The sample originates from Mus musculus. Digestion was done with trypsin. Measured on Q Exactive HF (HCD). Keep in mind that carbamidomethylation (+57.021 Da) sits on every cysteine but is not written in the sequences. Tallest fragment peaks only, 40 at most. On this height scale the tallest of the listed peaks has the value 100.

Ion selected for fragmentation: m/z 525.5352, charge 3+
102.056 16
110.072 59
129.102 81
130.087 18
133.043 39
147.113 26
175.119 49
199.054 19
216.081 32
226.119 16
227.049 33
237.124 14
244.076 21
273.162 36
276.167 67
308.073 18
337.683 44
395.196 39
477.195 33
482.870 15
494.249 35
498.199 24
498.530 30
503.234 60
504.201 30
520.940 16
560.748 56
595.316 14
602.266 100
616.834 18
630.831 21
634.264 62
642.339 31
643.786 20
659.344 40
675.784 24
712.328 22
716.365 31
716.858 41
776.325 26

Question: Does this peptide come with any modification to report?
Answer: Yes. To be listed: oxidation on M2 and oxidation on M3.

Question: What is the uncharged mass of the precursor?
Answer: 1573.584 Da, calculated as (m/z − 1.00728) × 3.

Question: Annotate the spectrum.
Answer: 175.119 -> y1 +R, 273.162 -> y4++ +VRD, 337.683 -> y5++ +E, 395.196 -> y6++ +D, 503.234 -> y8++ +TD, 560.748 -> y9++ +D, 634.264 -> y10++ +M[Oxidation], 308.073 -> b2 +CM[Oxidation], 602.266 -> y10-CH4SO++, 244.076 -> b2-CH4SO, 133.043 -> a1, 504.201 -> p-CH4SO+++, 102.056 -> Imm-E

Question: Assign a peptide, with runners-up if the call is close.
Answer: CM[Oxidation]M[Oxidation]DTDDEVRDR
Conf.: 99%

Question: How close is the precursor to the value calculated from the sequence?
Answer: Computed m/z 525.5342, giving +2.0 ppm error.

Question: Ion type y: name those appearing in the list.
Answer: y1, y4, y5, y6, y8, y9 and y10.

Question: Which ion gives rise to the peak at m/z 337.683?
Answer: The peak at m/z 337.683 comes from y5++, that is, the last 5 residues (EVRDR), charge 2+.